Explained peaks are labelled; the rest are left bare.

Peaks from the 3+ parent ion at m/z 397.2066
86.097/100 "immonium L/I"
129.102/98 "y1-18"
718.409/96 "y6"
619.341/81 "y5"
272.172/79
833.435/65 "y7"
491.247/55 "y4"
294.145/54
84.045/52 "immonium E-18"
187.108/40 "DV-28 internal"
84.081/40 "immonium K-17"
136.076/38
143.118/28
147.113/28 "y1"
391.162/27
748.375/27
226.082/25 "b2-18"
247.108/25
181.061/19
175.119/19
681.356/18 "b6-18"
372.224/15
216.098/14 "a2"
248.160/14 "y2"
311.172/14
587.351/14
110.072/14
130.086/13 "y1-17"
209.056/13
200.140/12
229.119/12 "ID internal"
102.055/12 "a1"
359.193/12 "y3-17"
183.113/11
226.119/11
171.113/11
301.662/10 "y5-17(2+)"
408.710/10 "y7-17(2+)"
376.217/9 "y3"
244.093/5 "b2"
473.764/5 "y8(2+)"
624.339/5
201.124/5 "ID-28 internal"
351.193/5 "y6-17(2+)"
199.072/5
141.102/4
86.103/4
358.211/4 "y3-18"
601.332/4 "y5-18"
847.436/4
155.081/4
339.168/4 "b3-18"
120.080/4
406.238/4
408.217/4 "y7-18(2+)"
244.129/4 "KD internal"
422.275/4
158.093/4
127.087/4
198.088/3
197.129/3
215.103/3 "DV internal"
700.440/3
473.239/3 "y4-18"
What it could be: {"ENIDVKDQTK": "99%"}
PTMs: none
Formula: C49H84N14O20
Explained intensity: 64%
Bond coverage: 8 of 9
Source protein: Enolase (BJF96_g7533, A0A2J8FR21)
Location: 80-89
Protein's organism: Verticillium dahliae
Residues whose order the peaks leave open: E1-N2

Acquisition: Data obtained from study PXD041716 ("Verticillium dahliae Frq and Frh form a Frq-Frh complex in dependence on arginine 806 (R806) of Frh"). Sample organism: Verticillium dahliae JR2. Sample conditions: strain: JR2; material: mycelium; medium: simulated xylem medium; time: 2 days; extract: GFP pull-down eluate. enzyme=trypsin. The instrument in this experiment was Q Exactive HF. Where isotope peaks gave a fragment's charge, it was converted to its singly charged m/z.